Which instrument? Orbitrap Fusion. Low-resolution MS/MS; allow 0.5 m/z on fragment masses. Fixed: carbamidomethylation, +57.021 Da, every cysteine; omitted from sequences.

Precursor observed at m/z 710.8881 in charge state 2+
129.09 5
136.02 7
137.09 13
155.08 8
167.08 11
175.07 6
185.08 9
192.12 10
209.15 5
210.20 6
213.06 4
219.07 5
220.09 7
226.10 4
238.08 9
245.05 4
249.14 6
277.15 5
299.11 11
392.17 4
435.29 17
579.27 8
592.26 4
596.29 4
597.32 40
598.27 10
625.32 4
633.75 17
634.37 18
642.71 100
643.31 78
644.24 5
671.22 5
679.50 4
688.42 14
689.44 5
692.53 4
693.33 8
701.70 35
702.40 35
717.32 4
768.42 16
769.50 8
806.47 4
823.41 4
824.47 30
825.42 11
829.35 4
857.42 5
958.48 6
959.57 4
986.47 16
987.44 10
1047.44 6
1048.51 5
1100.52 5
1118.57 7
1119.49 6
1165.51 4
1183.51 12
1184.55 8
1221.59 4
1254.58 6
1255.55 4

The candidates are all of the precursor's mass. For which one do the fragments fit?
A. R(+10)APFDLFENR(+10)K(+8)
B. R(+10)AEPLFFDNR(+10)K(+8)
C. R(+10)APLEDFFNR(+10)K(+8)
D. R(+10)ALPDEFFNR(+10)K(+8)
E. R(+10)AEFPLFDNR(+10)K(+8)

Candidate A.

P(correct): 0.99
Fragment assignments: y1 = 155.08, y3 = 435.29, y6 = 824.47, y9 = 1183.51, y9(2+) = 592.26, y10 = 1254.58, b2 = 238.08, b5 = 597.32, b5(2+) = 299.11, b7 = 857.42, b8 = 986.47, b9 = 1100.52, b10(2+) = 633.75, y1-H2O = 137.09, y6-H2O = 806.47, y9-H2O = 1165.51, b2-H2O = 220.09, b5-H2O = 579.27, a2 = 210.20, a8 = 958.48, b6-NH3 or y5-H2O = 693.33, precursor-H2O(2+) = 701.70, b5 isotope = 598.27, y6 isotope = 825.42, b8 isotope = 987.44, y9 isotope = 1184.55, y10 isotope = 1255.55